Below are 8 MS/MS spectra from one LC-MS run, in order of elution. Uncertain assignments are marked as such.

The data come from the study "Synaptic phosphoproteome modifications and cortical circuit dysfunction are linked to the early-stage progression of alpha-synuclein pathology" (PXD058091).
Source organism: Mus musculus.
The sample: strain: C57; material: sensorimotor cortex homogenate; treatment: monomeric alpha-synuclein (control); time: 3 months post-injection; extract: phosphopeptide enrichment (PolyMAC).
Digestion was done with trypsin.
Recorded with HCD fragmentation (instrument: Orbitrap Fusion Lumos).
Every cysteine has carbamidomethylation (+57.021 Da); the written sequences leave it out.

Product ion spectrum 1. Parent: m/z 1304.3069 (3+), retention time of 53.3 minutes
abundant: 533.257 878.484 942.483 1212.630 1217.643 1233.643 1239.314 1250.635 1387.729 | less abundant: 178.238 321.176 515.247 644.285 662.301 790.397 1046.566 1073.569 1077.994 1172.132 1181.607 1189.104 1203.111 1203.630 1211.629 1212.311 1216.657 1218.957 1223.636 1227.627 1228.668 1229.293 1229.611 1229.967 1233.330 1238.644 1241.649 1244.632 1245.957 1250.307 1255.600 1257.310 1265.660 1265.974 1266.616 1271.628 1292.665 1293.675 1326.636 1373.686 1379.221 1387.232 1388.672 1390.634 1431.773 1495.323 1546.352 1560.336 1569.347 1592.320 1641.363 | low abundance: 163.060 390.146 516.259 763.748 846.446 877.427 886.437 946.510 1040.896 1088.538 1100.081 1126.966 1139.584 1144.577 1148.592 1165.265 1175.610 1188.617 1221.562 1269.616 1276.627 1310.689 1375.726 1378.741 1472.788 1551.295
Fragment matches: 321.176 = y(3); 390.146 = b(3); 515.247 = y(5)-H2O; 533.257 = y(5); 644.285 = y(6)-H2O; 662.301 = y(6); 790.397 = y(7); 886.437 = y(8)-NH3; 942.483 = b(8)-H3PO4; 1148.592 = y(11); 1203.111 = y(22)-H2O^2; 1203.630 = y(22)-NH3^2; 1223.636 = b(11)-H3PO4; 1269.616 = b(21)^2; 1271.628 = prec-H3PO4^3; 1276.627 = y(12); 1373.686 = y(13); 1387.232 = y(26)-H3PO4^2; 1387.729 = y(26)-H3PO4^2 iso1; 1390.634 = b(12)-H3PO4
What it could be:
- M(+15.99)NQLLSRT(+79.97)PALS(+79.97)PQRPLTTQQPQSGTLKEPDSSK, probability 0.25
- M(+15.99)NQLLSRT(+79.97)PALSPQRPLTT(+79.97)QQPQSGTLKEPDSSK, probability 0.20
- M(+15.99)NQLLSRT(+79.97)PALSPQRPLT(+79.97)TQQPQSGTLKEPDSSK, probability 0.15
- M(+15.99)NQLLS(+79.97)RTPALS(+79.97)PQRPLTTQQPQSGTLKEPDSSK, probability 0.05
The doubt is over which residue is modified.

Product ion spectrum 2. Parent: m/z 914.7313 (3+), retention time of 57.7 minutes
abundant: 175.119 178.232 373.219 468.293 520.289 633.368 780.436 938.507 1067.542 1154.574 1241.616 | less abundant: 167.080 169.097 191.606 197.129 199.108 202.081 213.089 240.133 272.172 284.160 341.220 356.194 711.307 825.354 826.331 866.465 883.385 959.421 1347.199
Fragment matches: 175.119 = y(1); 199.108 = internal PT; 202.081 = internal NS; 356.194 = y(3)-NH3; 373.219 = y(3); 520.289 = y(4); 633.368 = y(5); 780.436 = y(6); 938.507 = y(8); 1067.542 = y(9); 1154.574 = y(10); 1241.616 = y(11)
What it could be:
- QGSRES(+79.97)TDGSTNSNSSEGTFIFPTR, probability 0.20
- QGSRESTDGS(+79.97)TNSNSSEGTFIFPTR, probability 0.20
- QGS(+79.97)RESTDGSTNSNSSEGTFIFPTR, probability 0.20
- QGSRESTDGSTNS(+79.97)NSSEGTFIFPTR, probability 0.10
The doubt is over which residue is modified.

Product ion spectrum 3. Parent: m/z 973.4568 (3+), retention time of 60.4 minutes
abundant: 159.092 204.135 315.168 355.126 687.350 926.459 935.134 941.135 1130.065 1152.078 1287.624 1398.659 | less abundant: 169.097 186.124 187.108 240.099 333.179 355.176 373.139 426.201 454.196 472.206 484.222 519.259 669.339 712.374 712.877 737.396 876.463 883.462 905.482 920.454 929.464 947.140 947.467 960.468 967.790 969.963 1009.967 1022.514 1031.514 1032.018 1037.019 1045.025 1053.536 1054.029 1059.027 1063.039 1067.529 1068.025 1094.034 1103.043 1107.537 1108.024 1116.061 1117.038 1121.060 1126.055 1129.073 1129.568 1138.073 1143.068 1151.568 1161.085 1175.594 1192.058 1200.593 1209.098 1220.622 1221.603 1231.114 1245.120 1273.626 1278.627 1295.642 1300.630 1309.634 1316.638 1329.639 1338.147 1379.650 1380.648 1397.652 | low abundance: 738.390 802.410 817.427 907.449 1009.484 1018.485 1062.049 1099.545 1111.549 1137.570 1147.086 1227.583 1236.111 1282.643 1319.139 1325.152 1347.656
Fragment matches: 159.092 = imm W; 186.124 = y(2)-H2O; 187.108 = y(2)-NH3; 204.135 = y(2); 240.099 = b(2)-H2O; 315.168 = y(3)-H2O; 333.179 = y(3); 355.126 = b(3)-H2O; 355.176 = internal PAW; 373.139 = b(3); 454.196 = b(4)-H2O; 472.206 = b(4); 484.222 = internal PAWE; 519.259 = y(4); 669.339 = y(6)-H2O; 687.350 = y(6); 712.374 = y(13)^2; 712.877 = y(13)^2 iso1; 967.790 = prec-NH3^3; 1067.529 = b(19)-H3PO4^2; 1068.025 = b(19)-H3PO4^2 iso1; 1116.061 = b(20)-H3PO4^2; 1151.568 = b(21)-H3PO4^2; 1152.078 = b(21)-H3PO4^2 iso1; 1227.583 = b(10); 1273.626 = y(22)^2; 1397.652 = b(12)-H3PO4; 1398.659 = b(12)-H3PO4 iso1
What it could be:
- EQDVVQGWRETS(+79.97)PTRGEPVPAWEGK, probability 0.65
- EQDVVQGWRET(+79.97)SPTRGEPVPAWEGK, probability 0.20
The doubt is over which residue is modified.
Protein match: Microtubule-associated protein 1A (Map1a, Q9QYR6)

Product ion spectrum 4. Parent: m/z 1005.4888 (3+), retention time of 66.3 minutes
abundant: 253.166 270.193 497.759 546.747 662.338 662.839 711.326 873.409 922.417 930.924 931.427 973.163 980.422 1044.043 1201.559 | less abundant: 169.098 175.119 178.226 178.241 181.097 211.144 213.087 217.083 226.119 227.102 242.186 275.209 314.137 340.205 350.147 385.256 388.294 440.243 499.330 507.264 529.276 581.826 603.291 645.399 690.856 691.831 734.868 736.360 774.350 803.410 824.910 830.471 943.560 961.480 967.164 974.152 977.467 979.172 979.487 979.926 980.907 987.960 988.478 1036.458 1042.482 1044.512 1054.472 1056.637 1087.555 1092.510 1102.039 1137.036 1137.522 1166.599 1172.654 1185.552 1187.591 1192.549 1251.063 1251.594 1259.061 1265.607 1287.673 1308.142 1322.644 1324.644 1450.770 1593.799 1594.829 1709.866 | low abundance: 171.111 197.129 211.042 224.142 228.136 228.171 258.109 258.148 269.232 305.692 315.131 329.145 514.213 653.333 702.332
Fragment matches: 175.119 = b(3)-H2O^2; 253.166 = b(2)-NH3; 270.193 = b(2); 275.209 = y(2); 305.692 = b(5)^2; 315.131 = internal NAE; 329.145 = internal AEQ; 340.205 = b(6)-H3PO4^2; 388.294 = y(3); 440.243 = b(8)-H3PO4^2; 497.759 = b(9)-H3PO4^2; 499.330 = y(4)-NH3; 546.747 = b(9)^2; 603.291 = b(10)^2; 645.399 = y(5); 662.338 = b(12)-H3PO4^2; 662.839 = b(12)-H3PO4^2 iso1; 690.856 = b(13)-H3PO4^2; 702.332 = b(12)-H2O^2; 711.326 = b(12)^2; 774.350 = b(14)-H2O^2; 830.471 = y(7); 873.409 = b(16)-H3PO4^2; 930.924 = b(17)-H3PO4^2; 931.427 = b(17)-H3PO4^2 iso1; 943.560 = y(8); 977.467 = b(8); 979.926 = b(17)^2; 1036.458 = b(18)^2; 1056.637 = y(9); 1185.552 = b(21)^2; 1593.799 = y(14)
What it could be:
- LRPSRS(+79.97)AEDLTDGSYDDILNAEQLKK, probability 0.80
- LRPS(+79.97)RSAEDLTDGSYDDILNAEQLKK, probability 0.15
The doubt is over which residue is modified.
Protein match: Armadillo repeat-containing protein 10 (Armc10, Q9D0L7)

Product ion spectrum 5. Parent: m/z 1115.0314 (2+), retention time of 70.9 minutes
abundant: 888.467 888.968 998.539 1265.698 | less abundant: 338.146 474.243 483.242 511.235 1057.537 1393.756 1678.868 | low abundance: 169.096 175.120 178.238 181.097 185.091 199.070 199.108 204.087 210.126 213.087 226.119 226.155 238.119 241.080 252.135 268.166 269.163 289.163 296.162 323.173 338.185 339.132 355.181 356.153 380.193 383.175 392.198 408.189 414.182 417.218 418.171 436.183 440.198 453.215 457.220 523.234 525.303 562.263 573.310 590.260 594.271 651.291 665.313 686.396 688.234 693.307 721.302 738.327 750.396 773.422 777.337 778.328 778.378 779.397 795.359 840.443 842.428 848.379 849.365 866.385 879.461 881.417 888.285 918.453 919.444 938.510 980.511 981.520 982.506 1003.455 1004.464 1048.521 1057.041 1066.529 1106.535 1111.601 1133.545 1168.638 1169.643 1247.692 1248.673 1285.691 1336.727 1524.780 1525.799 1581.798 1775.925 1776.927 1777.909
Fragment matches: 169.096 = internal AP; 175.120 = y(1); 199.070 = b(2)-NH3; 226.119 = internal GAP; 252.135 = internal PPG; 268.166 = internal PGI; 289.163 = y(3); 356.153 = b(4)-H3PO4; 383.175 = internal PPGM; 414.182 = internal PGMGA; 417.218 = y(5); 440.198 = internal PPGMG; 453.215 = b(5)-H3PO4; 457.220 = y(6)-NH3; 474.243 = y(6); 511.235 = internal PPGMGA; 525.303 = internal PGASIV; 573.310 = y(7); 686.396 = y(8); 688.234 = b(7)-NH3; 738.327 = b(8)-H3PO4; 773.422 = y(9); 795.359 = b(9)-H3PO4; 866.385 = b(10)-H3PO4; 879.461 = y(21)-H2O^2; 888.467 = y(21)^2; 888.968 = y(21)^2 iso1; 980.511 = y(12)-H2O; 981.520 = y(12)-NH3; 998.539 = y(12); 1106.535 = prec-NH3^2; 1111.601 = y(13); 1133.545 = b(13)-H3PO4; 1168.638 = y(14); 1169.643 = y(14) iso1; 1247.692 = y(15)-H2O; 1248.673 = y(15)-NH3; 1265.698 = y(15); 1336.727 = y(16); 1393.756 = y(17); 1524.780 = y(18); 1581.798 = y(19); 1678.868 = y(20); 1775.925 = y(21); 1776.927 = y(21) iso1
What it could be:
- QSGT(+79.97)PPGMGAPGIPGASIVGGAGGR, probability 0.90
- QS(+79.97)GTPPGMGAPGIPGASIVGGAGGR, probability 0.10
The doubt is over which residue is modified.
Molecular formula: C90H150N29O33PS
Monoisotopic mass: 2228.0409 Da
Protein match: RAB11-binding protein RELCH (Relch, Q148V7)
Stretches of unproven order: Q1-T4, P14-A16, G21-A22

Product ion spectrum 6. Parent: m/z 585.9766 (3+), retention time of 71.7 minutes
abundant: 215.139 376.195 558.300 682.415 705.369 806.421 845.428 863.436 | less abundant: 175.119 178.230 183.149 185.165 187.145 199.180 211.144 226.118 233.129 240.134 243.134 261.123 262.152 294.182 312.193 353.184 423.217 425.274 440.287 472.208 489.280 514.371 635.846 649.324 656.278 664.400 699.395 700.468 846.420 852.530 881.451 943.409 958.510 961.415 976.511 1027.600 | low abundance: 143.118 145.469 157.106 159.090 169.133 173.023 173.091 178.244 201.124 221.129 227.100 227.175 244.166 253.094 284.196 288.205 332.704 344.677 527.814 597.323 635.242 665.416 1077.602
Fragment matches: 175.119 = y(1); 183.149 = internal PL-CO; 211.144 = internal PL; 215.139 = a(2); 243.134 = b(2); 262.152 = y(2); 294.182 = internal PLT-H2O; 312.193 = internal PLT; 332.704 = b(6)-H2O^2; 353.184 = y(6)-H3PO4^2; 376.195 = y(3); 425.274 = internal PLTI; 440.287 = internal KPLT; 472.208 = y(8)-H2O^2; 489.280 = y(4); 558.300 = y(5)-H3PO4; 656.278 = y(5); 664.400 = b(6)-H2O; 682.415 = b(6); 705.369 = y(6)-H3PO4; 806.421 = y(7)-H3PO4; 863.436 = y(8)-H3PO4; 943.409 = y(8)-H2O; 961.415 = y(8)
What it could be:
- LEKPLTIGTFS(+79.97)LNSR, probability 0.99
Molecular formula: C75H127N20O26P
Monoisotopic mass: 1754.8968 Da
Protein match: Copine-5 (Cpne5, Q8JZW4)
Stretches of unproven order: L1-E2, K3-T6, G8-F10

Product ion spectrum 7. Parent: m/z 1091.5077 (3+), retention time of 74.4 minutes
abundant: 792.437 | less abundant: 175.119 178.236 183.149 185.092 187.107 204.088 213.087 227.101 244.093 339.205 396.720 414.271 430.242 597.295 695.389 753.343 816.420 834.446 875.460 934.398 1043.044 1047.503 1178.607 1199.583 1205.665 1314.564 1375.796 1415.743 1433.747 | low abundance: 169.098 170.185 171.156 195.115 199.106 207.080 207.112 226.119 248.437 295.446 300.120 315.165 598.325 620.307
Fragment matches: 175.119 = y(1); 207.112 = y(4)-NH3^2; 300.120 = internal PSD; 339.205 = internal PLQ; 396.720 = y(8)^2; 430.242 = y(4); 598.325 = y(6); 695.389 = y(7); 792.437 = y(8); 875.460 = y(9)-H2O; 1178.607 = y(12); 1415.743 = y(15)-H2O; 1433.747 = y(15)
What it could be:
- GTTPSDLT(+79.97)PDDSPLQSFPASPTSTPPPAPASR, probability 0.15
- GTT(+79.97)PSDLTPDDSPLQSFPASPTSTPPPAPASR, probability 0.15
- GTTPSDLTPDDS(+79.97)PLQSFPASPTSTPPPAPASR, probability 0.10
- GTTPS(+79.97)DLTPDDSPLQSFPASPTSTPPPAPASR, probability 0.10
The doubt is over which residue is modified.

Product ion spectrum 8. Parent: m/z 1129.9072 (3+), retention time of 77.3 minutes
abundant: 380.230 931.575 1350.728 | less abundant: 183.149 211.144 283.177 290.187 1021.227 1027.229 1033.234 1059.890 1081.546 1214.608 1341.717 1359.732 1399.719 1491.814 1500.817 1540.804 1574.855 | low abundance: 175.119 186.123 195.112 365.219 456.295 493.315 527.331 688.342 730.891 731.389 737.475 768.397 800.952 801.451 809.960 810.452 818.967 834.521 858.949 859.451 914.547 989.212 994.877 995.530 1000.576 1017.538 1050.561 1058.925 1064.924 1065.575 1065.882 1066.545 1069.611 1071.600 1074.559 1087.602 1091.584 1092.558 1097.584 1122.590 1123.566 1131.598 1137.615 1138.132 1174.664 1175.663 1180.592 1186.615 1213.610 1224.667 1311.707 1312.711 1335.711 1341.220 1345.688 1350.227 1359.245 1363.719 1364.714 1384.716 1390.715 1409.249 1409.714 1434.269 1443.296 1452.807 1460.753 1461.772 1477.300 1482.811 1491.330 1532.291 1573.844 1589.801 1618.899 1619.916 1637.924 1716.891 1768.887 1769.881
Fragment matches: 175.119 = y(1); 183.149 = a(2); 211.144 = b(2); 283.177 = internal PGK; 290.187 = b(3)-H2O; 365.219 = b(4); 380.230 = internal PPGK; 456.295 = y(4); 493.315 = b(5); 527.331 = y(5); 737.475 = y(7); 809.960 = y(16)-H3PO4^2; 834.521 = y(8); 858.949 = y(16)^2; 859.451 = y(16)^2 iso1; 914.547 = y(9)-NH3; 931.575 = y(9); 1081.546 = y(10)-NH3; 1174.664 = y(12)-H3PO4; 1175.663 = y(12)-H3PO4 iso1; 1186.615 = y(22)-H3PO4^2; 1573.844 = b(16)-H3PO4; 1574.855 = b(16)-H3PO4 iso1; 1618.899 = y(16)-H3PO4; 1619.916 = y(16)-H3PO4 iso1; 1716.891 = y(16); 1768.887 = b(17); 1769.881 = b(17) iso1
What it could be:
- LPPGKPGVGDVSRPFS(+79.97)PPIHSSS(+79.97)PPPIAPLAR, probability 0.40
- LPPGKPGVGDVSRPFS(+79.97)PPIHS(+79.97)SSPPPIAPLAR, probability 0.30
- LPPGKPGVGDVSRPFS(+79.97)PPIHSS(+79.97)SPPPIAPLAR, probability 0.10
- LPPGKPGVGDVS(+79.97)RPFSPPIHSSS(+79.97)PPPIAPLAR, probability 0.05
The doubt is over which residue is modified.
Protein match: SH3-containing GRB2-like protein 3-interacting protein 1 (Sgip1, Q8VD37)